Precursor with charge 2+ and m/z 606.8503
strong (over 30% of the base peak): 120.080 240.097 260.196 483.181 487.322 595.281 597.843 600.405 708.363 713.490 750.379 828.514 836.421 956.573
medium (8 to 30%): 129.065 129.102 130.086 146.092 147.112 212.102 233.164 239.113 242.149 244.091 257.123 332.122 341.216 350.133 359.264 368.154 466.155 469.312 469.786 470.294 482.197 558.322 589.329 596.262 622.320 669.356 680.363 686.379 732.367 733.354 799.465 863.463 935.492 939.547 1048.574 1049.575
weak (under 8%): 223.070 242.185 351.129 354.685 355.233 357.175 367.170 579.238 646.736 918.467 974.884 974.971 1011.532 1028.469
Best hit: QQQDLIQVLK (confidence 50%) or QQQDLLQVLK (confidence 50%)
The I/L forms fit the peaks equally well.
Measured neutral mass: 1211.686 Da
Explained peaks, assuming the first: 597.843 (parent-H2O++), 483.181 (b4-NH3), 828.514 (y7), 487.322 (y4), 600.405 (y5), 956.573 (y8), 836.421 (b7-H2O), 240.097 (b2-NH3), 260.196 (y2), 713.490 (y6), 595.281 (b5-H2O), 708.363 (b6-H2O), 935.492 (b8-H2O), 939.547 (y8-NH3), 147.112 (y1), 470.294 (y4-NH3), 359.264 (y3), 239.113 (b2-H2O), 482.197 (b4-H2O), 596.262 (b5-NH3), 368.154 (b3-NH3), 341.216 (int. IQV), 242.149 (int. IQ), 244.091 (int. QD), 257.123 (b2), 469.312 (y4-H2O), 469.786 (y8-H2O++), 1049.575 (b9-H2O isotope), 1048.574 (b9-H2O), 129.102 (y1-H2O), 130.086 (y1-NH3), 367.170 (b3-H2O), 355.233 (int. LIQ), 357.175 (int. QDL), 242.185 (y2-H2O)
Looks chimeric with: DSFIQNM[Oxidation]TLK, charge 2, m/z 606.80; its peaks: 350.133 (b3), 622.320 (y5), 750.379 (y6), 863.463 (y7)

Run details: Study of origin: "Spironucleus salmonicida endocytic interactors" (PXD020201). Organism: Spironucleus salmonicida. Native anti-HA co-immunoprecipitation from wild-type and HA-CHC transgenic S. salmonicida trophozoites without cross-linking; SDS-PAGE, Instant blue staining, in-gel trypsin digestion; label-free LC-MS/MS on Orbitrap Fusion Lumos; Scaffold spectral-count filtering. Digest: trypsin. The mass spectrometer used for acquisition was Orbitrap Fusion Lumos.